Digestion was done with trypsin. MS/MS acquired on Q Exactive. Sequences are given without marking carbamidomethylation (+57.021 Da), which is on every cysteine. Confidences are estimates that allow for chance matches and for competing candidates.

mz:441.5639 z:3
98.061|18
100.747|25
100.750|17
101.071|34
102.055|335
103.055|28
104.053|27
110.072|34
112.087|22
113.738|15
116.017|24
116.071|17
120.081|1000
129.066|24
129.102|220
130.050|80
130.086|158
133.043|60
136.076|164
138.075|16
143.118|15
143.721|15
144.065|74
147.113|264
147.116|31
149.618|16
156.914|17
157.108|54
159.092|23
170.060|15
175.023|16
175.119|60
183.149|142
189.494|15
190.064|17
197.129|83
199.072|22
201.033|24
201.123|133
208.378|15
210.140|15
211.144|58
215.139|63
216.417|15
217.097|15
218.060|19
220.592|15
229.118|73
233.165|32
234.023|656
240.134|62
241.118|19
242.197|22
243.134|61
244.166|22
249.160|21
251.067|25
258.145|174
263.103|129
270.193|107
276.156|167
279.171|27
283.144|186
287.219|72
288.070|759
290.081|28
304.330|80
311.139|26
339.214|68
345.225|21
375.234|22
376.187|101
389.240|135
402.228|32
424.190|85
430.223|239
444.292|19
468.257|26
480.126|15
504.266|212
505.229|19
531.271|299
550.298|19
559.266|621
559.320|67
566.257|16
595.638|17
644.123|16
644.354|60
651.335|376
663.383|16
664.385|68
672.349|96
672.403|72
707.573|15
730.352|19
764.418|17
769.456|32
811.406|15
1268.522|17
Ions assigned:
| m/z | ion |
|---|---|
| 147.113 | y1 +K |
| 276.156 | y2 +E |
| 389.240 | y3 +L |
| 504.266 | y4 +D |
| 651.335 | y5 +F |
| 764.418 | y6 +I |
| 270.193 | b2 +RL |
| 430.223 | b3 +C |
| 559.266 | b4 +E |
| 672.349 | b5 +I |
| 129.102 | y1-H2O |
| 130.086 | y1-NH3 |
| 258.145 | y2-H2O |
| 242.197 | a2 |
| 402.228 | a3 |
| 531.271 | a4 |
| 644.354 | a5 |
| 376.187 | int(IFD) |
| 505.229 | int(EIFD) |
| 102.055 | Imm-E |
| 112.087 | Imm-R-NH3 |
| 120.081 | Imm-F |
| 133.043 | Imm-C(cam) |
Call: RLCEIFDLEK (very high)
Theoretical neutral mass: 1321.6700 Da
Share of listed intensity explained: 52%
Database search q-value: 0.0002
Observed mass: 1321.670 Da